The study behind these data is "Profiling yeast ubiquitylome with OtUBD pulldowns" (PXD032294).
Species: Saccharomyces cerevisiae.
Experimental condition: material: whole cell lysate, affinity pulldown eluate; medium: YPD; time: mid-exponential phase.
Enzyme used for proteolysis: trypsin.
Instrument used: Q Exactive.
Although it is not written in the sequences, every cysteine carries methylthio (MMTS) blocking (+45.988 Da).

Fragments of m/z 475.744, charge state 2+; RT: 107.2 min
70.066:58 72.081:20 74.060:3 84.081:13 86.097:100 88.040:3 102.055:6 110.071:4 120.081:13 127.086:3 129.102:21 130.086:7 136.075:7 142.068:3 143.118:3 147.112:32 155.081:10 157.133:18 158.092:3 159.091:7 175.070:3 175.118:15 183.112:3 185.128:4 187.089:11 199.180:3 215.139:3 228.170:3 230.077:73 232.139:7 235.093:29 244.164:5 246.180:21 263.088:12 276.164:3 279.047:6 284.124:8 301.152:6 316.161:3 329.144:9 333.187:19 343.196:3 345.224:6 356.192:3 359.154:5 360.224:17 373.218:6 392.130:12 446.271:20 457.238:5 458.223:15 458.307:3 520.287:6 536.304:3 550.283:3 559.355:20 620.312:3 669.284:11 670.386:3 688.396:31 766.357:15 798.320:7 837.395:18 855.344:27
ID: LCELIGTR
How sure: 99%
Bonds covered: 7 of 7 | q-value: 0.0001 | Species: Saccharomyces cerevisiae
Ions assigned: immonium T (74.060); immonium L/I (86.097); immonium E (102.055); y1-NH3 (158.092); y1 (175.118); a2 (235.093); b2 (263.088); y2 (276.164); y3-NH3 (316.161); y3 (333.187); b3 (392.130); y4 (446.271); y5 (559.355); y6-H2O (670.386); y6 (688.396); y7 (837.395)